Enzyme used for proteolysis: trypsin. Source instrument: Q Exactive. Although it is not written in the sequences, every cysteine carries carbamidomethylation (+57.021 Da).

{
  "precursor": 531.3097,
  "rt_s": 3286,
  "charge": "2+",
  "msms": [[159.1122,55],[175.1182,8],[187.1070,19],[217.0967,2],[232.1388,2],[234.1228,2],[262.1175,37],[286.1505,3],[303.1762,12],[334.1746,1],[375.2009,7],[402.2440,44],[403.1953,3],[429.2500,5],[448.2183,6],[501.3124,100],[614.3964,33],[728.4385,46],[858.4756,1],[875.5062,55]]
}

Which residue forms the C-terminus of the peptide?
Arginine (R).

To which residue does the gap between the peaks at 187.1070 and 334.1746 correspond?
Peak-to-peak difference 147.0676; matches phenylalanine (F), residue mass 147.0684.

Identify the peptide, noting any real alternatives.
SVFNIVVAGR
Probability correct: 0.99

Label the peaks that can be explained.
159.1122 a2
175.1182 y1
187.1070 b2
232.1388 y2
234.1228 internal FN-28
262.1175 internal FN
286.1505 y3-17
303.1762 y3
334.1746 b3
375.2009 internal FNI
402.2440 y4
448.2183 b4
501.3124 y5
614.3964 y6
728.4385 y7
858.4756 y8-17
875.5062 y8